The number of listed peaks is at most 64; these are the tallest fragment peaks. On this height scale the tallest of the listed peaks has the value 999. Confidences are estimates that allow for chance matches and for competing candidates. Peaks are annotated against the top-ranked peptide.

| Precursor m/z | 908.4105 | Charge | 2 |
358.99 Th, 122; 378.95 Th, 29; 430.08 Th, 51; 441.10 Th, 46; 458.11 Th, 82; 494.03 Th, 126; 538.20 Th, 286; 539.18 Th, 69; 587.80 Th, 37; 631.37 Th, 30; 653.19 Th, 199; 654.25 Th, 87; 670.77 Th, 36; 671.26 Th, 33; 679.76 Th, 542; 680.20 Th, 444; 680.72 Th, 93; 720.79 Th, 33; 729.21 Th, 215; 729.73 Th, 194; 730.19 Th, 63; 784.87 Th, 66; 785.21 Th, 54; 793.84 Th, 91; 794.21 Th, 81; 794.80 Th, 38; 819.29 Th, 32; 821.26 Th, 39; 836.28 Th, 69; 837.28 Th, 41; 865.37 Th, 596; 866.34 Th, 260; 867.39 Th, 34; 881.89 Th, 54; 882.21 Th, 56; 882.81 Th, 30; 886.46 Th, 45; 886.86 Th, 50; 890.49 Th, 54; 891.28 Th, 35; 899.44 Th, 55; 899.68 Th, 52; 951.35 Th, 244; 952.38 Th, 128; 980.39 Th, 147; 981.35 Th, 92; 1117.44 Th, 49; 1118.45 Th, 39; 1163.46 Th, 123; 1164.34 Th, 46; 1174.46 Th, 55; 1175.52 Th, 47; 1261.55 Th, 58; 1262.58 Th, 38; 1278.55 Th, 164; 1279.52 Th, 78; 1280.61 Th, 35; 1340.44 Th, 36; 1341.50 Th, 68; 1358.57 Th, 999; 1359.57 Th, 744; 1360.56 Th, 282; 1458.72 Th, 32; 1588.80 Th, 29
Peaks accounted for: 358.99 -> b(3), 441.10 -> b(4)-NH3, 458.11 -> b(4), 538.20 -> y(4) or b(5)-NH3, 587.80 -> y(10)^2, 653.19 -> y(5), 654.25 -> y(5) iso1, 670.77 -> y(12)-H2O^2, 671.26 -> a(7), 679.76 -> y(12)^2, 729.21 -> y(13)^2, 793.84 -> y(14)^2, 819.29 -> b(8)-NH3, 836.28 -> b(8), 837.28 -> b(8) iso1, 865.37 -> y(7), 866.34 -> y(7) iso1, 899.44 -> precursor-H2O^2, 951.35 -> b(9), 952.38 -> b(9) iso1, 980.39 -> y(8), 981.35 -> y(8) iso1, 1117.44 -> y(9), 1118.45 -> y(9) iso1, 1163.46 -> b(11), 1164.34 -> b(11) iso1, 1174.46 -> y(10), 1175.52 -> y(10) iso1, 1278.55 -> b(12), 1279.52 -> b(12) iso1, 1340.44 -> y(12)-H2O, 1341.50 -> y(12)-NH3, 1358.57 -> y(12), 1359.57 -> y(12) iso1
Candidates, best first:
- TQEVPSGHN[+0.9840]PDDYVTR - almost certain
Mods: deamidation on N9 | Monoisotopic mass: 1814.8071 Da | Bond coverage: 9 of 15 | Order not shown by the fragments: T1-Q2, P5-S6, P10-D11, Y13-R16

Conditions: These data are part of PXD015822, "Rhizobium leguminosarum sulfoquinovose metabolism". Sample: Rhizobium cf. leguminosarum. Experimental condition: material: whole cell lysate; treatment: sulfoquinovose. Proteolysis was carried out with trypsin. Instrument: LTQ Orbitrap Elite, CID. Low-resolution MS/MS; allow 0.5 m/z on fragment masses.